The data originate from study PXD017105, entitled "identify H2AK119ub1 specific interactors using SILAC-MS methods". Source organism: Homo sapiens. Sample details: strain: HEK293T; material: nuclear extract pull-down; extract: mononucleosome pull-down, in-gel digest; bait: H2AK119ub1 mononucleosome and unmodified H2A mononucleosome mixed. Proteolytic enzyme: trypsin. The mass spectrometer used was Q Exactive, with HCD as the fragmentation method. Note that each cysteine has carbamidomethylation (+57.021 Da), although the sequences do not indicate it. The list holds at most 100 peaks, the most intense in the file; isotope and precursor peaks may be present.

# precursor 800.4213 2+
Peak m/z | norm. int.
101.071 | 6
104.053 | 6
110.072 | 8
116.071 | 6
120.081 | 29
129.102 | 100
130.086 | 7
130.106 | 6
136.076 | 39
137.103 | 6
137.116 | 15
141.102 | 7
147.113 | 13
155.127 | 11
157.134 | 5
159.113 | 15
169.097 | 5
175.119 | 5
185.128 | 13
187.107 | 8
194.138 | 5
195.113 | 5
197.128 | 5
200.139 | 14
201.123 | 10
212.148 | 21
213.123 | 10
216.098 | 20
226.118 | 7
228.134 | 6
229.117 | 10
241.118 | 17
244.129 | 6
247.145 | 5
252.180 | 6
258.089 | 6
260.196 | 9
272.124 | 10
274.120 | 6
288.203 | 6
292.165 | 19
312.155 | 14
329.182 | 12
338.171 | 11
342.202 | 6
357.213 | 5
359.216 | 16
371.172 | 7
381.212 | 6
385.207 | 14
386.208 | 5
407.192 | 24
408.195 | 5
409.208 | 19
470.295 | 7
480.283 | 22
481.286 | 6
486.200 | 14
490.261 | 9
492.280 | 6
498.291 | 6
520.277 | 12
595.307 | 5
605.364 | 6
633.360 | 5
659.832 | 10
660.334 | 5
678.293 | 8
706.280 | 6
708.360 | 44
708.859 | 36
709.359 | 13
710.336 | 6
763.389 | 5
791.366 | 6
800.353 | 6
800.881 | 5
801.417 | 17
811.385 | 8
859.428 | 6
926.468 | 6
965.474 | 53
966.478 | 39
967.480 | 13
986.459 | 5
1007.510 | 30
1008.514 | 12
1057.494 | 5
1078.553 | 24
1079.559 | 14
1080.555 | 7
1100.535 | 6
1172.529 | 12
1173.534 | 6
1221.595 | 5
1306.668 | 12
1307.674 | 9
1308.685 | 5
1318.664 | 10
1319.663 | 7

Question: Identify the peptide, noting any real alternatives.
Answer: IAPPEAPITGYMFGK[Label:13C(6)15N(2)]
Confidence: 0.99

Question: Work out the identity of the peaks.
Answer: 104.053 [imm M], 120.081 [imm F], 136.076 [imm Y], 137.116 [y1-H2O], 155.127 [y1], 157.134 [a2], 185.128 [b2], 194.138 [y2-H2O], 212.148 [y2], 359.216 [y3], 490.261 [y4], 659.832 [y12++], 660.334 [y12++ M+1], 708.360 [y13++], 708.859 [y13++ M+1], 709.359 [y13++ M+2], 710.336 [y6], 811.385 [y7], 1221.595 [y11], 1318.664 [y12], 1319.663 [y12 M+1]

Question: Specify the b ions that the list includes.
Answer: b2.

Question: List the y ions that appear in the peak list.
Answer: y1, y2, y3, y4, y6, y7, y11, y12 and y13.

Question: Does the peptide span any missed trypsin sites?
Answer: There are none.